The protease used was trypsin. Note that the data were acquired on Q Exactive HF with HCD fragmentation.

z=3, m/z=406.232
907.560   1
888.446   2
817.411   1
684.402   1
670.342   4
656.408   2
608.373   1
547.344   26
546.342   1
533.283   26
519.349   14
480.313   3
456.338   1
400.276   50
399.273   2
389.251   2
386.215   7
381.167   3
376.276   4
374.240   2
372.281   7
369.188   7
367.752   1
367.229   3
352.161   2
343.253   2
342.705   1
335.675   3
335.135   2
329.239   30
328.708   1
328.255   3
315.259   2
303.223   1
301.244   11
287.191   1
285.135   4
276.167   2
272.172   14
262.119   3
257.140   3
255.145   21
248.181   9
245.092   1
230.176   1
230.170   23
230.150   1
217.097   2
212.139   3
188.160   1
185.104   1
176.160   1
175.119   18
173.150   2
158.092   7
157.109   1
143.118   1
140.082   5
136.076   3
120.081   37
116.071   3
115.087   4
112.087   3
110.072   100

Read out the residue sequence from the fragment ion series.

At charge 3+, a precursor m/z of 406.232 gives a neutral mass of 1215.674 Da.

y series, read from the C-terminus, starting from water plus a proton (19.018):
y1 175.119: +156.101 = R
y2 272.172: +97.053 = P
y3 386.215: +114.043 = N
y4 533.283: +147.068 = F
y5 670.342: +137.059 = H
y6 817.411: +147.069 = F
y7 888.446: +71.035 = A
Intact peptide (MH+) less the final y ion: 328.24 = V with the terminal +229.16

With a proton (1.007) as the starting point, the b ladder from the N-terminus reads:
b1 329.239: +328.232 = V with the terminal +229.16
b2 400.276: +71.037 = A
b3 547.344: +147.068 = F
b4 684.402: +137.058 = H

Result: (tmt)-VAFHFNPR, 1215.672 Da (calculated).

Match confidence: 0.99
Peak labels:
y1: 175.119
y2: 272.172
y3: 386.215
y4: 533.283
y5: 670.342
y5++: 335.675
y6: 817.411
y7: 888.446
b1: 329.239
b2: 400.276
b3: 547.344
b4: 684.402
b4++: 342.705
y1-H2O: 157.109
y1-NH3: 158.092
y2-NH3: 255.145
y3-NH3: 369.188
a1: 301.244
a2: 372.281
a3: 519.349
a4: 656.408
internal FH-CO: 257.140
internal FN: 262.119
internal FH: 285.135
imm. H: 110.072
imm. R-NH3: 112.087
imm. F: 120.081
cleaved tag: 230.170